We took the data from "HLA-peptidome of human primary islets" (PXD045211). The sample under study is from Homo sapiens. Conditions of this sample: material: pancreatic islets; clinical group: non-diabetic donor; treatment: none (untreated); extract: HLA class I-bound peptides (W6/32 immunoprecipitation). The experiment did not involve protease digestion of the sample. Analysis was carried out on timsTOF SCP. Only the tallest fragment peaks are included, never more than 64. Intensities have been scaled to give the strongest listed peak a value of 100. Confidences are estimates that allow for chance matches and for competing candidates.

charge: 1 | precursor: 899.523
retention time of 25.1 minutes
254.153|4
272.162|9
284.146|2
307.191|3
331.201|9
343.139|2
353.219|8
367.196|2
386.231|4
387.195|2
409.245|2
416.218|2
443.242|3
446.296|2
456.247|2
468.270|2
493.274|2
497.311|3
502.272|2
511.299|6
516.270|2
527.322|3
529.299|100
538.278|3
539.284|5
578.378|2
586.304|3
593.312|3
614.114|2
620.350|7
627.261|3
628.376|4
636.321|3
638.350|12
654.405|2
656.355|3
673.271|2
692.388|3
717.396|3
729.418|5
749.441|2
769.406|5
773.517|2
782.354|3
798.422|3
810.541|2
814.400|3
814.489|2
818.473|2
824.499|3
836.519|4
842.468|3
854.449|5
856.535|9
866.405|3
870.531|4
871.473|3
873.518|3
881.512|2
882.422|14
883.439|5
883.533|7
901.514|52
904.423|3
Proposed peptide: GLTVPTSPK [0.99]
Modifications: none
Molecular formula: C40H70N10O13
Monoisotopic mass: 898.5124 Da
Bonds covered: 7 of 8
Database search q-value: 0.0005
From protein: Programmed cell death protein 4 (PDCD4, Q53EL6)
Protein's organism: Homo sapiens
Observed mass: 898.516 Da
Assignments: 529.299 [y5+]; 638.350 [b7-H2O+]; 272.162 [b3+]; 331.201 [y3+]; 353.219 [b4-H2O+]; 511.299 [y5-H2O+]; 729.418 [y7+]; 628.376 [y6+]; 824.499 [y8-H2O+]; 842.468 [y8+]; 656.355 [b7+]; 881.512 [parent-H2O+]; 468.270 [b5+]